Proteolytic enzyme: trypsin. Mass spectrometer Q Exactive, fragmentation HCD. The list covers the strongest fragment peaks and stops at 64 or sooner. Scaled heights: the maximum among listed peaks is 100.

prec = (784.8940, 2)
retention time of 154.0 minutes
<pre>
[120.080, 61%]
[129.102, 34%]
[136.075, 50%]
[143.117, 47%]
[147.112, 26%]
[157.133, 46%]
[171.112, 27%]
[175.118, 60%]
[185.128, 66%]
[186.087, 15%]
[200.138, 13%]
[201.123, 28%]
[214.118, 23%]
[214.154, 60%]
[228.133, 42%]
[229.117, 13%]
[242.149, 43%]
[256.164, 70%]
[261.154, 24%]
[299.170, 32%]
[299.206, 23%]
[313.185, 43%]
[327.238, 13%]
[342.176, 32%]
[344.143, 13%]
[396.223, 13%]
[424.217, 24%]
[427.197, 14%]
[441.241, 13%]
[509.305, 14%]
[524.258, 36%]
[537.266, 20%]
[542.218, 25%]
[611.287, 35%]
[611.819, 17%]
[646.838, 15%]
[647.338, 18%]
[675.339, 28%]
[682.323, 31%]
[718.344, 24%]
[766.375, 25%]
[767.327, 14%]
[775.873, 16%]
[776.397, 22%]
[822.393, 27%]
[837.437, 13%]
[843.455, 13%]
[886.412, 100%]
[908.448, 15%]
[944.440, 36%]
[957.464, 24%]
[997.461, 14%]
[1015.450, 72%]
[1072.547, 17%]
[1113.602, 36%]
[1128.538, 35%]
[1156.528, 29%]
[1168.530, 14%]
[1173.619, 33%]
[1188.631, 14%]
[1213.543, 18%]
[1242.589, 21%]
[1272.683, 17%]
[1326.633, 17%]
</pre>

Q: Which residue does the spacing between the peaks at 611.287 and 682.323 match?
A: Between the peaks lies a gap of 71.036, matching alanine (A), for which the residue mass is 71.037.

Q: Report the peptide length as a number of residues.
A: 15 residues long.

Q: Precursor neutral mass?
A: (m/z − 1.00728) × 2 = 1567.773 Da.

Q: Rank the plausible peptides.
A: {"VGGLNLEGFASPHDR": "99%"}

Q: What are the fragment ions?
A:
* 120.080 = imm. F
* 129.102 = a2
* 175.118 = y1
* 214.118 = b3
* 228.133 = internal GGL
* 342.176 = internal GGLN
* 424.217 = b5-NH3
* 427.197 = y3
* 441.241 = b5
* 524.258 = y4
* 611.287 = y5
* 682.323 = y6
* 886.412 = y8
* 1015.450 = y9
* 1128.538 = y10
* 1242.589 = y11

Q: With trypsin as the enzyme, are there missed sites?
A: There are none.

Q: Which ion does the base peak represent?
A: The annotation at m/z 886.412 is y8, which stands for the last 8 residues (GFASPHDR), charge 1+.